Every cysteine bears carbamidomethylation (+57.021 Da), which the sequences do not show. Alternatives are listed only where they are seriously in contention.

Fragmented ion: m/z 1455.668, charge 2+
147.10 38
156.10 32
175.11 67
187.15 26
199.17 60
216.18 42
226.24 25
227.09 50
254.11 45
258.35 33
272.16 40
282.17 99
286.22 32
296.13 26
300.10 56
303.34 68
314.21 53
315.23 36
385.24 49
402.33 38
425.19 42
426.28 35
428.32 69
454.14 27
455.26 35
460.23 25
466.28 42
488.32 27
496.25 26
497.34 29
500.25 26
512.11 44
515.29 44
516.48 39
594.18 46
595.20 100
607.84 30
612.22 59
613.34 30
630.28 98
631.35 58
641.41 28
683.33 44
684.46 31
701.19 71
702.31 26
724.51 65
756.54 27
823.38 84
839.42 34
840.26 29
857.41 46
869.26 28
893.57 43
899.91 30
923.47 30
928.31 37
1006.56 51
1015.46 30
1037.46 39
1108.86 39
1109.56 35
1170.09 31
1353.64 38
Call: [Carbamyl]-AWQSDAPTPESPFTPFADVVEEYQR
P(correct): 55%
Other contenders: other (prob. 45%)
Matched peaks:
| m/z | ion |
|---|---|
| 175.11 | y1 |
| 303.34 | y2 |
| 466.28 | y3 |
| 488.32 | a4 |
| 595.20 | y4 |
| 724.51 | y5 |
| 823.38 | y6 |
| 1037.46 | y8 |
| 1109.56 | b10-NH3 |

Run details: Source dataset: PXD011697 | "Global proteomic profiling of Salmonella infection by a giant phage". Sample details: organism: Salmonella enterica serovar Typhimurium; material: cells; medium: M9CA medium with glucose. Digestion of the proteins employed trypsin. The data come from Orbitrap Fusion Lumos. Fragment masses are of low resolution, good to about 0.5 m/z.